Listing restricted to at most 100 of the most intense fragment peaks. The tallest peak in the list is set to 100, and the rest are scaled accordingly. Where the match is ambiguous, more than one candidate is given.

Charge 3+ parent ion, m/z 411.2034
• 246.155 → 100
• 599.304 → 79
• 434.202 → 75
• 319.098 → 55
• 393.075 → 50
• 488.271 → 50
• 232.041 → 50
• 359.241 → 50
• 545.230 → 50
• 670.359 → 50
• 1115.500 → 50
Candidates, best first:
1. TDAEQAQELAR, 90%
Molecular formula: C49H82N16O21 | Share of listed intensity explained: 50% | Backbone bonds with an ion: 3 of 10 | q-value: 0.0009 | Protein: Pyridoxine 5'-phosphate synthase (pdxJ, P0A795) | Location: 164-174 | Precursor neutral mass: 1230.588 Da | Order not fixed by the main ion series: T1-Q5, A6-E8, A10-R11
Assignments: [(246.155, "y2"), (599.304, "y5-NH3"), (359.241, "y3"), (545.230, "b5"), (670.359, "y6-NH3")]

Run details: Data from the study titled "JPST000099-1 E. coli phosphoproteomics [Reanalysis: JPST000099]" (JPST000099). Taxon: Escherichia coli. Sample details: extract: phosphopeptide enrichment. The digestion used trypsin. The mass spectrometer used for acquisition was TripleTOF 5600.